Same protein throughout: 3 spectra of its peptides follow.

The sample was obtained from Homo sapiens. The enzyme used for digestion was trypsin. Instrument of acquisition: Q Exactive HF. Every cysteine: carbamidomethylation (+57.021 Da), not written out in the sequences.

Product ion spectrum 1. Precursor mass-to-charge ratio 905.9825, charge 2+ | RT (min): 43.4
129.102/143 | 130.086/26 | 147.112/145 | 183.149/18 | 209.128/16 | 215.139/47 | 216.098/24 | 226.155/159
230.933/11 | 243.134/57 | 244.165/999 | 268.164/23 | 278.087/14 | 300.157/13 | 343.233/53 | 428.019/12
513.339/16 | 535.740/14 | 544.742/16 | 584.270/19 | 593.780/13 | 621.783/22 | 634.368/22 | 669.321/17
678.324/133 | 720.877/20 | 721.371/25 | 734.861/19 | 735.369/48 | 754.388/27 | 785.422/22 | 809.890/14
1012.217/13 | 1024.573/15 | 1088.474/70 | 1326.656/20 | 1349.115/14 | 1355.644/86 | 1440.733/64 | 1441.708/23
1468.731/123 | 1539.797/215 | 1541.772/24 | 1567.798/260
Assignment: LEGEDSARETPIGLVPK (99%)
Peak annotations:
244.165	y2
1567.798	b15
1539.797	a15
226.155	y2-H2O
147.112	y1
129.102	y1-H2O
678.324	b13(2+)
1468.731	b14
1355.644	b13
1088.474	b10
1440.733	a14
243.134	b2
343.233	y3
215.139	a2
130.086	y1-NH3
268.164	int(PIG)
634.368	y12(2+)
734.861	b14(2+)
584.270	b11-H2O(2+)
669.321	b13-H2O(2+)
513.339	y5
544.742	b10(2+)
535.740	b10-H2O(2+)
300.157	b3

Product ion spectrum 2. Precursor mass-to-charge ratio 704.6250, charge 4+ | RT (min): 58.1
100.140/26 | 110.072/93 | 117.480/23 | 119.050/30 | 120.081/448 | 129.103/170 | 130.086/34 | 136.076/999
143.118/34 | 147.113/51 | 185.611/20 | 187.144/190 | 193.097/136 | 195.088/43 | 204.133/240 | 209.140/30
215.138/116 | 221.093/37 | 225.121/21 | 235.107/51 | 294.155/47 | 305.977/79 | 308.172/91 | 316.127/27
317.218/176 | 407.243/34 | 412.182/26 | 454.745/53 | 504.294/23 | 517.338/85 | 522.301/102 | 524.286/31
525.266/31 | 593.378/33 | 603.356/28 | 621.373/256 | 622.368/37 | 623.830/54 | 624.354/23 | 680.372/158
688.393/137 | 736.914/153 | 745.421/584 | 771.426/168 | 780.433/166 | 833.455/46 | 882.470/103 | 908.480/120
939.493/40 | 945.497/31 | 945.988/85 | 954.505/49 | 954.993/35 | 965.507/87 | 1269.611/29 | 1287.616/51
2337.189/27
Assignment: TLIGHVPDQREIISFGSGYGGNSLLGK (99%)
Peak annotations:
136.076	imm(Y)
745.421	y8
120.081	imm(F)
621.373	b6
204.133	y2
187.144	a2
317.218	y3
129.103	y1-H2O
771.426	b14-H2O(2+)
780.433	b14(2+)
680.372	b12(2+)
736.914	b13(2+)
688.393	y7
193.097	int(GY-CO)
908.480	y9
215.138	b2
882.470	b16(2+)
522.301	b5
110.072	imm(H)
308.172	int(IGH)
965.507	y10
517.338	y5
945.988	b18-NH3(2+)
623.830	b11(2+)
454.745	y9(2+)
235.107	int(SF)
147.113	y1
954.505	b18(2+)
294.155	int(GHV)
833.455	b8
195.088	int(GH)
221.093	int(GY)
130.086	y1-NH3
407.243	int(IGHV)
593.378	a6
945.497	b18-H2O(2+)
603.356	b6-H2O
316.127	int(GGNS)
504.294	b5-H2O

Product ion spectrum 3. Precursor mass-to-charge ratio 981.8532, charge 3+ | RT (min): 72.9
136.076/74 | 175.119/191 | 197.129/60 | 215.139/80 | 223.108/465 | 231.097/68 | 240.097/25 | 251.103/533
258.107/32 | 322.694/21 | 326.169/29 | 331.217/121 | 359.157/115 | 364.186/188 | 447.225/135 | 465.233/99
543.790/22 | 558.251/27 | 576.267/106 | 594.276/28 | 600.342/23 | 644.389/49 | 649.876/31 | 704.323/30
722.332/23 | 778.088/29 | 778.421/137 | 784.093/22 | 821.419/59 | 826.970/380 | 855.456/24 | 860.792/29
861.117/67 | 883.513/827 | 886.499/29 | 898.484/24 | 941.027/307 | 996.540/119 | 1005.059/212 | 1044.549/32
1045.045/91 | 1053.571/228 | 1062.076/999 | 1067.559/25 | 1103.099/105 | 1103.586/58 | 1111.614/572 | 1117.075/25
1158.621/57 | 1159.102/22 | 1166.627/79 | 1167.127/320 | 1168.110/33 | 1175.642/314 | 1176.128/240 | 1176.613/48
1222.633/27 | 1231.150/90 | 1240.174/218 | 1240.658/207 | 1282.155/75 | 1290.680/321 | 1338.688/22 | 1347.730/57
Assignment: SYLTEQVNQDLPKEVLAELEALERR (99%)
Peak annotations:
1062.076	y18(2+)
883.513	y15(2+)
1111.614	y19(2+)
251.103	b2
223.108	a2
826.970	y14(2+)
1290.680	y22(2+)
1167.127	y20-NH3(2+)
1175.642	y20(2+)
941.027	y16(2+)
1053.571	y18-NH3(2+)
1240.174	y21(2+)
1005.059	y17(2+)
175.119	y1
364.186	b3
447.225	b4-H2O
331.217	y2
996.540	y17-NH3(2+)
359.157	int(TEQ)
576.267	b5-H2O
1103.099	y19-NH3(2+)
465.233	b4
1231.150	y21-H2O(2+)
215.139	int(LT)
1166.627	y20-H2O(2+)
1282.155	y22-NH3(2+)
136.076	imm(Y)
231.097	int(TE)
197.129	int(LT-H2O)
821.419	b7
644.389	y5
258.107	int(EQ)
649.876	y11(2+)
704.323	b6-H2O
886.499	y7
326.169	int(DLP)
860.792	y22(3+)
594.276	b5
240.097	int(EQ-H2O)
898.484	y23(3+)
600.342	y10(2+)
722.332	b6
543.790	y9(2+)
1338.688	y23-NH3(2+)
322.694	y5(2+)

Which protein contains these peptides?
Phosphoenolpyruvate carboxykinase [GTP], mitochondrial (PCK2, Q16822).

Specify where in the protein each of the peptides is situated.
TLIGHVPDQREIISFGSGYGGNSLLGK (235-261), LEGEDSARETPIGLVPK (562-578), SYLTEQVNQDLPKEVLAELEALERR (612-636).

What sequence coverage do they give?
That is 69 of 640 residues, so 11%.